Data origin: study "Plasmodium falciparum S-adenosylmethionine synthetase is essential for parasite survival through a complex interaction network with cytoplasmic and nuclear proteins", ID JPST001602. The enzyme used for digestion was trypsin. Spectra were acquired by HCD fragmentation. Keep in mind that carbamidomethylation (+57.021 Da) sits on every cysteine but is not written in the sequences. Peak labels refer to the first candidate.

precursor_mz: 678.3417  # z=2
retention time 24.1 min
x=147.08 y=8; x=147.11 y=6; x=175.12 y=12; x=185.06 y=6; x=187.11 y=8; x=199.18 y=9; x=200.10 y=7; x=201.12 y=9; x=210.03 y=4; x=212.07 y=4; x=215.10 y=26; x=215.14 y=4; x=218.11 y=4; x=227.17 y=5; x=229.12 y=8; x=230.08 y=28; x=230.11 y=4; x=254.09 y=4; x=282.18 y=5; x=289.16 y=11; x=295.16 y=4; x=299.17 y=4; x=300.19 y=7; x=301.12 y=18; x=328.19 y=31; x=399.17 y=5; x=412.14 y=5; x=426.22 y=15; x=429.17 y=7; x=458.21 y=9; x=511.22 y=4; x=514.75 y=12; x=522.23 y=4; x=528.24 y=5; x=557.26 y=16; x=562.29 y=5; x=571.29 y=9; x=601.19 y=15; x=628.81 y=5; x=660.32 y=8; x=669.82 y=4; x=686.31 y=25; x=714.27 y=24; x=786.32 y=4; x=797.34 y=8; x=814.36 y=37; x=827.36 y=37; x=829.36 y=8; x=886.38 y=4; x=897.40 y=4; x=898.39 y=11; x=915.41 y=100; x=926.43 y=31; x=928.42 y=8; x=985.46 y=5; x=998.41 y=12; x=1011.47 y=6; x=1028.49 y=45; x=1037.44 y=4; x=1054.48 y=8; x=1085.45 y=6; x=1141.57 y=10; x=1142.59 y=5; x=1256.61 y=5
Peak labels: 175.12 is y1, 289.16 is y2, 426.22 is y3, 557.26 is y4, 686.31 is y5, 814.36 is y6, 915.41 is y7, 458.21 is y7^2+, 1028.49 is y8, 514.75 is y8^2+, 1141.57 is y9, 571.29 is y9^2+, 1256.61 is y10, 628.81 is y10^2+, 215.10 is b2, 328.19 is b3, 797.34 is y6-NH3, 399.17 is y6-NH3^2+, 897.40 is y7-H2O, 898.39 is y7-NH3, 1011.47 is y8-NH3, 562.29 is y9-H2O^2+, 187.11 is a2, 300.19 is a3, 199.18 is internal IL-CO, 201.12 is internal DI-CO, 215.14 is internal LT, 227.17 is internal IL, 229.12 is internal DI, 230.11 is internal TQ
Proposed peptide: VDILTQEMHNR, probability 99%
Formula: C56H94N18O19S; Mass error: +1.9 ppm; Intensity explained: 60%; Backbone bonds with an ion: 10 of 10; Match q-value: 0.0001; Measured neutral mass: 1354.669 Da; Residues the ladder does not order: none